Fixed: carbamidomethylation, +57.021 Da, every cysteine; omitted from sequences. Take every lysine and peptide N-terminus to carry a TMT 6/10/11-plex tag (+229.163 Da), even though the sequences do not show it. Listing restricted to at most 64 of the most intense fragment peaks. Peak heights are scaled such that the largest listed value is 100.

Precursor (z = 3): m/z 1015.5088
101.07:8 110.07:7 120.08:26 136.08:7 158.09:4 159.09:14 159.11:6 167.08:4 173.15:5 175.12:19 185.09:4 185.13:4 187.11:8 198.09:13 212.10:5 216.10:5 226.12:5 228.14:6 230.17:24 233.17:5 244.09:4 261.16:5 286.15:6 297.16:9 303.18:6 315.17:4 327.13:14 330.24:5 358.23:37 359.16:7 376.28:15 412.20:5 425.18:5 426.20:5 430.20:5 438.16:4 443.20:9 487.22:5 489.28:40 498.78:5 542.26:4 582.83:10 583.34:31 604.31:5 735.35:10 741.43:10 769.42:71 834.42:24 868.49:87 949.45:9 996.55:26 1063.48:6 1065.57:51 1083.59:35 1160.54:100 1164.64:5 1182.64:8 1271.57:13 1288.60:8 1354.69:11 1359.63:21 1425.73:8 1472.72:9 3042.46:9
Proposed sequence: QPQWVQSVGDAFLAQPNDVMDSVQR
Confidence: secure
Other contenders: none close
PTMs: only the fixed ones | Chemical formula: C130[13C]4H207N36[15N]O42S | Calculated mass: 3043.5025 Da | Matched intensity: 89% | Cleavages seen: 20 of 24 | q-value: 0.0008 | Source protein: DUF3300 domain-containing protein (H16_B2076, Q0JZG6) | Species: Cupriavidus necator | Order not shown by the fragments: P2-Q3, V8-D10, S22-V23
Ion assignments: 175.12 = y1 +R, 303.18 = y2 +Q, 489.28 = y4 +SV, 604.31 = y5 +D, 735.35 = y6 +M, 834.42 = y7 +V, 949.45 = y8 +D, 1063.48 = y9 +N, 1160.54 = y10 +P, 1288.60 = y11 +Q, 1359.63 = y12 +A, 1472.72 = y13 +L, 358.23 = b1 +Q, 583.34 = b3 +PQ, 769.42 = b4 +W, 868.49 = b5 +V, 996.55 = b6 +Q, 1083.59 = b7 +S, 1354.69 = b10 +VGD, 1425.73 = b11 +A, 158.09 = y1-NH3, 286.15 = y2-NH3, 1271.57 = y11-NH3, 1065.57 = b7-H2O, 1164.64 = b8-H2O, 330.24 = a1, 741.43 = a4, 159.11 = int. SV-CO, 185.13 = int. LA, 187.11 = int. SV, 198.09 = int. QS-H2O, 212.10 = int. PN, 216.10 = int. QS, 226.12 = int. PQ, 228.14 = int. VQ, 233.17 = int. FL-CO, 244.09 = int. GDA, 261.16 = int. FL, 297.16 = int. AQP, 315.17 = int. VQS, 327.13 = int. PND, 359.16 = int. SVGD, 412.20 = int. PQW, 426.20 = int. PNDV, 430.20 = int. DSVQ, 101.07 = imm. Q, 120.08 = imm. F, 159.09 = imm. W, 230.17 = intact tag

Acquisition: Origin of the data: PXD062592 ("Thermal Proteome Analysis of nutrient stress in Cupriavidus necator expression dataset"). The sample derives from Cupriavidus necator H16. Sample details: strain: H16; material: cells. Protease: trypsin. The instrument in this experiment was Q Exactive. Charge deconvolution was applied to those fragments whose charge was readable.